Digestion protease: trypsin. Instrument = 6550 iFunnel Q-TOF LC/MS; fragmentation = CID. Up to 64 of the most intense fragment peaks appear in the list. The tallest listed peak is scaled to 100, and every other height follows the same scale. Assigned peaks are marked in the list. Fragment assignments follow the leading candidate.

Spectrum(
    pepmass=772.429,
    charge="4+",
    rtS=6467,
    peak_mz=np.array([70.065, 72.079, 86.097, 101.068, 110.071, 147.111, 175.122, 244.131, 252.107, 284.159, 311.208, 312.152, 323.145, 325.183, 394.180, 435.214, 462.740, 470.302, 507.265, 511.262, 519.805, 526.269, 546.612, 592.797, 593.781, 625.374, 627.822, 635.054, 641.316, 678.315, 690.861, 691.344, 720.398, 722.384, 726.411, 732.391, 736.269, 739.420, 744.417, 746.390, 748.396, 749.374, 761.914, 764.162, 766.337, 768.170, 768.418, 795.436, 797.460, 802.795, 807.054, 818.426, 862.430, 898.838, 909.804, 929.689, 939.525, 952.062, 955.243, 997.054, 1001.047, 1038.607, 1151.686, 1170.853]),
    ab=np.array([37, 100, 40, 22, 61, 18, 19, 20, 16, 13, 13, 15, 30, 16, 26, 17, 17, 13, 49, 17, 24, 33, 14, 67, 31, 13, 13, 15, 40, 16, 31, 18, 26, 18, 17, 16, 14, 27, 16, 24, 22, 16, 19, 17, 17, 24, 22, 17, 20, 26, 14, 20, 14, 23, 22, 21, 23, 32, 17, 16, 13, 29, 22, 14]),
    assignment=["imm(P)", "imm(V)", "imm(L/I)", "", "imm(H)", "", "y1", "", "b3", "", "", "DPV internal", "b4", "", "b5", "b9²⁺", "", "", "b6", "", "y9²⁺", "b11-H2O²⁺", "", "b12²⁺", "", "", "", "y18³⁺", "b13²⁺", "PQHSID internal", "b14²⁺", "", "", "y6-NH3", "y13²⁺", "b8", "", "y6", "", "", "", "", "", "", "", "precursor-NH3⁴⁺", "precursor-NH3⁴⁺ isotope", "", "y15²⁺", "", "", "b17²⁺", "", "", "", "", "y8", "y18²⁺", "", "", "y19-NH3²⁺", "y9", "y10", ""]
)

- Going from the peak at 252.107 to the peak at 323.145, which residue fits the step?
  The spacing comes out at 71.038. That corresponds to alanine (A), residue mass 71.037.

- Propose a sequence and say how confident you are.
  1. GGHAALPQHSIDPVLAASNVIVSLQHLVSR - 99%

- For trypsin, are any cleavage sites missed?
  None were missed.

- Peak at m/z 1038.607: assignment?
  Ion y9 is the peak at m/z 1038.607: the last 9 residues (VSLQHLVSR), charge 1+.

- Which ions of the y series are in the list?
  y1, y6, y8, y9, y10, y13, y15 and y18.